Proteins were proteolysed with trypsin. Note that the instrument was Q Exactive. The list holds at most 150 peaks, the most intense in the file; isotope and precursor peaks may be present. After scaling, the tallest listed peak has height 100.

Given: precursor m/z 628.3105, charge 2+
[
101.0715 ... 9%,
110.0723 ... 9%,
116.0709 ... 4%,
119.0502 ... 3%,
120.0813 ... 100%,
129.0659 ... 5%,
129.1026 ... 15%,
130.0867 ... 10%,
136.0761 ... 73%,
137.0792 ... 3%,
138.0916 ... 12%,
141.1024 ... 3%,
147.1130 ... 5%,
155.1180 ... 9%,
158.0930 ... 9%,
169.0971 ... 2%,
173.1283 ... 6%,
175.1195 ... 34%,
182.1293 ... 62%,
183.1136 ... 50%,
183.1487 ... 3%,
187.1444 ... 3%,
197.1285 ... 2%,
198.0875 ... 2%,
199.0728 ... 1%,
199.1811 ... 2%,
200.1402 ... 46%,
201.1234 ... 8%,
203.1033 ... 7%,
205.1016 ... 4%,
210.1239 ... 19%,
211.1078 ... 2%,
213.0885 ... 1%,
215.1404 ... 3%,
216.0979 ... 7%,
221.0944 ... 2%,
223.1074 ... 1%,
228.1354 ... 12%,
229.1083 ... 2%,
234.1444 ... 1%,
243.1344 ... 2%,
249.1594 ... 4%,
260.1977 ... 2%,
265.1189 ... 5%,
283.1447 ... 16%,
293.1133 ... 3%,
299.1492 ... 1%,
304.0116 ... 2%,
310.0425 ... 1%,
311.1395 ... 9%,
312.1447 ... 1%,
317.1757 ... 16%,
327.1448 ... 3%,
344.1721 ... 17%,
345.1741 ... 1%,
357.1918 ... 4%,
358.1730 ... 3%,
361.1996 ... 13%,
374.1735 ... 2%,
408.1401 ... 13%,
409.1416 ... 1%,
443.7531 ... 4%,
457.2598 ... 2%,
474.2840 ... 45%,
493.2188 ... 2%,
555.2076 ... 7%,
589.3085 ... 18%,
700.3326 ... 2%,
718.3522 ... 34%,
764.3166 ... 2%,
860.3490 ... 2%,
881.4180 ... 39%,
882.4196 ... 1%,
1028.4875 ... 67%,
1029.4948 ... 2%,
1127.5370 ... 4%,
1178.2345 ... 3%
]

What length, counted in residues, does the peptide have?
Residues: 9.

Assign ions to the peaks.
175.1195,y1+
361.1996,y2+
474.2840,y3+
589.3085,y4+
718.3522,y5+
881.4180,y6+
1028.4875,y7+
228.1354,b2+
158.0930,y1-NH3+
344.1721,y2-NH3+
457.2598,y3-NH3+
210.1239,b2-H2O+
211.1078,b2-NH3+
357.1918,b3-H2O+
358.1730,b3-NH3+
101.0715,a1+
200.1402,a2+
265.1189,int. YE-CO
283.1447,int. FY-CO
293.1133,int. YE
311.1395,int. FY
408.1401,int. YED
555.2076,int. FYED
120.0813,imm(F)
136.0761,imm(Y)
137.0792,imm(Y) M+1
312.1447,int. FY M+1
345.1741,y2-NH3+ M+1
409.1416,int. YED M+1
882.4196,y6+ M+1
1029.4948,y7+ M+1

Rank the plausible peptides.
QVFYEDIWR
Assignment confidence: 99%
Competing matches: none in contention

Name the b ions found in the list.
b2.

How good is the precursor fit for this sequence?
Against the calculated m/z of 628.3089, the error is +2.5 ppm.

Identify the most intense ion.
At m/z 120.0813 the ion is imm(F), which denotes the immonium ion of phenylalanine.

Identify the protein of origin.
Uncharacterized protein (HMPREF9195_00809, A0AA87NST0, Treponema medium), residues 58 to 66.